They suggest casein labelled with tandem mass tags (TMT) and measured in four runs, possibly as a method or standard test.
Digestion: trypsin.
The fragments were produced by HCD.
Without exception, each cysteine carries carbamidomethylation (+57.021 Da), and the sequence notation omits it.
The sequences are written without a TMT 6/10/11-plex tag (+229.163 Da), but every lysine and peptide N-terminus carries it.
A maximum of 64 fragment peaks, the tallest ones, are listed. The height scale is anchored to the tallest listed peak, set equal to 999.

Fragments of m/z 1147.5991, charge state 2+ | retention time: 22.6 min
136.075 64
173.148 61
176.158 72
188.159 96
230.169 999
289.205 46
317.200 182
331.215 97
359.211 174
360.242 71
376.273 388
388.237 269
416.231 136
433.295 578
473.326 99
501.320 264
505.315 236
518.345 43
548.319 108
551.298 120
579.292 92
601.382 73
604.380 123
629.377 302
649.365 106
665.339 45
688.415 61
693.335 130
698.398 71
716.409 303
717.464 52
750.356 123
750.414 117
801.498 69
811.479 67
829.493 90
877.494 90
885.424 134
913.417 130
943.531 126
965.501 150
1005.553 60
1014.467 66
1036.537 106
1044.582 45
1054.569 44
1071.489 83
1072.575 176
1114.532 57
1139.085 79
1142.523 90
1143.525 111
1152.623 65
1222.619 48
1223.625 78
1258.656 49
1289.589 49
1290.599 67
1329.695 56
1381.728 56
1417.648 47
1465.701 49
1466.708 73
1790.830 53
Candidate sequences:
- SALQSINEWASQTTDGK - 99%
Theoretical neutral mass: 2293.1956 Da
Mass error: -5.2 ppm
Matched intensity: 64%
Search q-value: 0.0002
Observed mass: 2293.184 Da
Residues whose order the peaks leave open: S11-Q12
Fragment ions: 376.273 y1; 433.295 y2; 548.319 y3; 649.365 y4; 750.414 y5; 965.501 y7; 1036.537 y8; 1222.619 y9; 1465.701 y11; 317.200 b1; 388.237 b2; 501.320 b3; 629.377 b4; 716.409 b5; 829.493 b6; 943.531 b7; 1072.575 b8; 1258.656 b9; 1329.695 b10; 698.398 b5-H2O; 811.479 b6-H2O; 1054.569 b8-H2O; 289.205 a1; 360.242 a2; 473.326 a3; 601.382 a4; 688.415 a5; 801.498 a6; 1044.582 a8; 1139.085 prec-NH3^2; 230.169 tag ion; 1466.708 y11 13C
Apparently also in the isolation window: EGYNGYTGAFQCLVEK, 2+, precursor 1147.57. Ions: 416.231 b2; 505.315 y2; 579.292 b3; 604.380 y3; 693.335 b4; 717.464 y4; 750.356 b5; 877.494 y5; 913.417 b6; 1005.553 y6; 1014.467 b7; 1071.489 b8; 1142.523 b9; 1152.623 y7; 1289.589 b10; 1381.728 y10; 1417.648 b11